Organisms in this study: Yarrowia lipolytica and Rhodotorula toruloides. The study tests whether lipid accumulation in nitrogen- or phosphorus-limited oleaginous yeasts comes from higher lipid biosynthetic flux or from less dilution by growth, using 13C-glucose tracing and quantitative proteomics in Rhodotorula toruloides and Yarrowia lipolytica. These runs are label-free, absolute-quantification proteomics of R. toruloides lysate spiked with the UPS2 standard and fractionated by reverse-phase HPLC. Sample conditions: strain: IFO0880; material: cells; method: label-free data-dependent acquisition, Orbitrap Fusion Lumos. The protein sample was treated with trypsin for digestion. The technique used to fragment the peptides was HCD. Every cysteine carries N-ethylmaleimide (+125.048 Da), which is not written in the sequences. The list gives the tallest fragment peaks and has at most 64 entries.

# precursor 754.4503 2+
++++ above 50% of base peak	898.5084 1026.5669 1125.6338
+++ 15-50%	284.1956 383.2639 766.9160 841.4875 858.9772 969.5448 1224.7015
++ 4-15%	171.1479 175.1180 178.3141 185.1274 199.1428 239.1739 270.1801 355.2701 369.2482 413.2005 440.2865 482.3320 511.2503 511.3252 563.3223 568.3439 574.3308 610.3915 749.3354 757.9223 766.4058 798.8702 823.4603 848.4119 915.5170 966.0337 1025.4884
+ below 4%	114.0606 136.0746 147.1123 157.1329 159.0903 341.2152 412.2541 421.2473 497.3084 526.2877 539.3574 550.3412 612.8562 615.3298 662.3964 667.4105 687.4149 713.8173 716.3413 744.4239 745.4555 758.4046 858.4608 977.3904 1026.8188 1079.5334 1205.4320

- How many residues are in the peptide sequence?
  Residue count: 17.

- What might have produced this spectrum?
  LAVVVGAGPGLGASLAR, probability 99%

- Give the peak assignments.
  - a(2), 157.1329
- internal VV-CO, 171.1479
- y(1), 175.1180
- b(2), 185.1274
- internal VV, 199.1428
- internal AVV, 270.1801
- b(3), 284.1956
- a(4), 355.2701
- internal AVVV, 369.2482
- b(4), 383.2639
- y(9)++, 421.2473
- b(5), 482.3320
- b(6), 539.3574
- y(13)++, 563.3223
- y(6), 574.3308
- b(7), 610.3915
- y(14)++, 612.8562
- y(15)++, 662.3964
- b(8), 667.4105
- y(7), 687.4149
- y(9), 841.4875
- y(10), 898.5084
- y(11), 969.5448
- y(12), 1026.5669
- y(13), 1125.6338
- y(14), 1224.7015

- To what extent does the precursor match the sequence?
  The calculated m/z equals 754.4514; accordingly, the error equals -1.4 ppm.